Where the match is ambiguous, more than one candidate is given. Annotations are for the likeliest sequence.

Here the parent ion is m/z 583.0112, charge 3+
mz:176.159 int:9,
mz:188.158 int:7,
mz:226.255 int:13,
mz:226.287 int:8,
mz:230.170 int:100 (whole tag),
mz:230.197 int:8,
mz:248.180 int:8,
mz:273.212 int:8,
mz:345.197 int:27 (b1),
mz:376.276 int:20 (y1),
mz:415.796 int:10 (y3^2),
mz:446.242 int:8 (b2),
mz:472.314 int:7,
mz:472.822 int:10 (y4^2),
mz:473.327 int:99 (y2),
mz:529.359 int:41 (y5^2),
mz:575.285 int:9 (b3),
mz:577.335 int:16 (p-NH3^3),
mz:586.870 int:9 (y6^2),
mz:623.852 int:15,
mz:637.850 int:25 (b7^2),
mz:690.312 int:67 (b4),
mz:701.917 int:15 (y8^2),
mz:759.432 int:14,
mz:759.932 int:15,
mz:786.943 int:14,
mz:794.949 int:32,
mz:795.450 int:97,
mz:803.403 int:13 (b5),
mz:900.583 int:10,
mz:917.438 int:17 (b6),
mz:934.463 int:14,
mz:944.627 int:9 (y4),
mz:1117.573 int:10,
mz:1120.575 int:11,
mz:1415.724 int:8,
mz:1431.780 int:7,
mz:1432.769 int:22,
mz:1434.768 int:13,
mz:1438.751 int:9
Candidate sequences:
- [+229.1629]-DTEDINK[+229.1629]PK[+229.1629], probability 0.99
Monoisotopic mass: 1746.0132 Da; Bond coverage: 8 of 8; Source protein: Nucleolar complex protein 3 homolog (NOC3L, Q8WTT2); Protein positions: 437-445; Precursor neutral mass: 1746.012 Da; Order not shown by the fragments: none

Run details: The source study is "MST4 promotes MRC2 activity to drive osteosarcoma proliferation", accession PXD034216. Taxonomy: Homo sapiens. Sample conditions: strain: SaOS-2; material: osteosarcoma cells; tmt mix: MST4 overexpression and empty vector control, three replicates each. Protease used: trypsin. Fragment spectra were generated by HCD and measured on Orbitrap Fusion.